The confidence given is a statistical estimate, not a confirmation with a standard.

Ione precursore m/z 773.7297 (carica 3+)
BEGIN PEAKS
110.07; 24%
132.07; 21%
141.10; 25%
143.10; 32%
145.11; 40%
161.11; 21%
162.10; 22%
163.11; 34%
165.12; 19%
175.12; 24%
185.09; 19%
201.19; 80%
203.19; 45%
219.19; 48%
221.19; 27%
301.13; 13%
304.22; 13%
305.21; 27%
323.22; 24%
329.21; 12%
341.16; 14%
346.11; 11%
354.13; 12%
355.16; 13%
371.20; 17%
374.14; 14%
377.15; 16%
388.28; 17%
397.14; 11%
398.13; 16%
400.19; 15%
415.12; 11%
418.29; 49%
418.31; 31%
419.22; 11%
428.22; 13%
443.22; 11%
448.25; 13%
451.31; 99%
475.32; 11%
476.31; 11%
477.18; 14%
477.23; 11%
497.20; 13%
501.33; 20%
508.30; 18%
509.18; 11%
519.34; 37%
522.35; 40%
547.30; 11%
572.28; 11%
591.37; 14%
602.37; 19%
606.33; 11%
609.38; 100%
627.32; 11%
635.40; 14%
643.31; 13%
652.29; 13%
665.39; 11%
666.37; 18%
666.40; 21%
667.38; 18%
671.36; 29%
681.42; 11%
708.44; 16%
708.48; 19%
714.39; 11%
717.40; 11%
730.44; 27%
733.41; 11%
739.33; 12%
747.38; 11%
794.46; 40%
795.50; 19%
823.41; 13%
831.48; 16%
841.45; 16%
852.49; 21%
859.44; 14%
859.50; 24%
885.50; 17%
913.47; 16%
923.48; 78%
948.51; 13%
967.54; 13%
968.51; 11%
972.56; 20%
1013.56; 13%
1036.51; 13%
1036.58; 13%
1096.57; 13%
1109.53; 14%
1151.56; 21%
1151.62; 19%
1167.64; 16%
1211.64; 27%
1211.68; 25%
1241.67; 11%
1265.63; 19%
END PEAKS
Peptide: [+304.2054]-LTM[+15.9949]QEIDNSN[+0.9840]GSVSAK[+304.2054]
Est. probability: 90%
Modified residues: an iTRAQ 8-plex tag on the N-terminus, oxidation on M3, deamidation on N10 and an iTRAQ 8-plex tag on K16
Mass error: -9.2 ppm
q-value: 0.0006
Peak labels:
377.15 int(TM[+15.9949]Q)
418.29 b1
451.31 y1
501.33 b2-H2O
519.34 b2
522.35 y2
591.37 y3-H2O
609.38 y3
666.37 b3
730.44 b4-CH4SO
795.50 y5
923.48 b5
967.54 y7
972.56 b6-CH4SO
1036.58 b6
1265.63 b8

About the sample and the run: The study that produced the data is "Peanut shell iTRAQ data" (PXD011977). Source species: Arachis hypogaea. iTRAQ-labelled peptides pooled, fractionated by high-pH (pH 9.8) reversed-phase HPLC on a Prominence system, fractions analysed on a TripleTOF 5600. Protease: trypsin. What were the spectra measured on? TripleTOF 5600.